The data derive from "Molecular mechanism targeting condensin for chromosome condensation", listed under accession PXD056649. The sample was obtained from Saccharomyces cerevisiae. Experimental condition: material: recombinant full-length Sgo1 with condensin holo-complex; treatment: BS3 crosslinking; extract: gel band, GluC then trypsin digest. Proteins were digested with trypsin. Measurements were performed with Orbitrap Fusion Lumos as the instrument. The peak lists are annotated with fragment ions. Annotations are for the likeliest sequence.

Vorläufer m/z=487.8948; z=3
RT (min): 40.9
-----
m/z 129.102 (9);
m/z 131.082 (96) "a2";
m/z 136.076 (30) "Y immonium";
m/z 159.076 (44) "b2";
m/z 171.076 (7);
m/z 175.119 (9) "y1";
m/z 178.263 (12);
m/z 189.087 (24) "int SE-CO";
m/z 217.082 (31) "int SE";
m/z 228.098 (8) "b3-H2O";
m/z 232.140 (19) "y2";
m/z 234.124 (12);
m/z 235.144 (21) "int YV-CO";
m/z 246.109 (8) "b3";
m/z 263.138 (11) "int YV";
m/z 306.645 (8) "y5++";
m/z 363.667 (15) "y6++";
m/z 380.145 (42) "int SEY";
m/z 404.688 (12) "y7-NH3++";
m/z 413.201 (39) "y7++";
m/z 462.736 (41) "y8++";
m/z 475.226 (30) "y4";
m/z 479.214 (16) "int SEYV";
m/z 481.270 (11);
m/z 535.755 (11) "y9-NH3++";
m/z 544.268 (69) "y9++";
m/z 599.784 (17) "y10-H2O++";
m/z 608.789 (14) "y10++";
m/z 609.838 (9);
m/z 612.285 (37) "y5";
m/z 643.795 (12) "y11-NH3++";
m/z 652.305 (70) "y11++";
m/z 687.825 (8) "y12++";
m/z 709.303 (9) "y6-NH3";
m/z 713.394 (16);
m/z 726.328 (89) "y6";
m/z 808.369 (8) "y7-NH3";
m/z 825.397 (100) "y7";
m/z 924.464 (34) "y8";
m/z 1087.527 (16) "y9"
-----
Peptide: SASEYVVNHNEGR (0.99)
Modified residues: none
Theoretical neutral mass: 1460.6644 Da
Precursor error: -1.3 ppm
Intensity explained: 93%
Protein match: Iron-regulated transcriptional activator AFT1 (AFT1, P22149)
Organism: Saccharomyces cerevisiae
Measured neutral mass: 1460.663 Da
Stretches of unproven order: N10-E11